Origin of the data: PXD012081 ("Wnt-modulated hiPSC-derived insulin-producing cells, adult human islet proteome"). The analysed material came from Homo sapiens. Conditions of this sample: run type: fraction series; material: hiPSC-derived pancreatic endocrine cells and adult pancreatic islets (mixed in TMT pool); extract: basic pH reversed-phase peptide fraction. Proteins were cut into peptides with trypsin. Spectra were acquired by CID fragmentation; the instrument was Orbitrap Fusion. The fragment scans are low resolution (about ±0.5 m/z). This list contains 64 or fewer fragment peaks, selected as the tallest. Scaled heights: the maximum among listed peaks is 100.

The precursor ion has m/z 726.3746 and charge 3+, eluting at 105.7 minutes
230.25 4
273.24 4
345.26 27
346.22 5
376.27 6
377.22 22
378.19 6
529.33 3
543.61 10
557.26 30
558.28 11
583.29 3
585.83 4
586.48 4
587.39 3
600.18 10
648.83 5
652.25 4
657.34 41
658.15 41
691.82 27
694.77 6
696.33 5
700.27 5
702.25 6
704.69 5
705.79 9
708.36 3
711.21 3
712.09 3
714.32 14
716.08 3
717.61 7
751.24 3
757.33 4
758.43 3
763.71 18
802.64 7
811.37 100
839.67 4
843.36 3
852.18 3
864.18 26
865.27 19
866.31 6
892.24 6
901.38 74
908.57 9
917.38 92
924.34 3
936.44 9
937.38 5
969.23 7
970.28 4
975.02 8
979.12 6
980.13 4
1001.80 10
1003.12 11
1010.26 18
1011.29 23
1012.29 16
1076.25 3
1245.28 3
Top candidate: (+229.16)-DPDGNK(+229.16)IDLVC(+57.02)DAMR - 99%
Modified residues: a TMT 6/10/11-plex tag on the N-terminus, a TMT 6/10/11-plex tag on K6 and carbamidomethylation on C11
Elemental formula: C85[13C]8H155N23[15N]2O30S2
Calculated mass: 2176.1022 Da
Source protein: Elongator complex protein 1 (ELP1, O95163)
Protein's organism: Homo sapiens
Peak annotations: 345.26 b1, 376.27 y6(2+), 377.22 y3, 378.19 y3 iso1, 529.33 a3, 543.61 b6(2+), 557.26 b3, 558.28 b3 iso1, 600.18 b7(2+), 652.25 y5, 657.34 b8(2+), 714.32 b9(2+), 751.24 y6, 763.71 b10(2+), 811.37 y12(2+), 843.36 b11(2+), 864.18 y7, 865.27 y7 iso1, 901.38 b12(2+), 917.38 y14(2+), 936.44 b13(2+), 1001.80 b14(2+)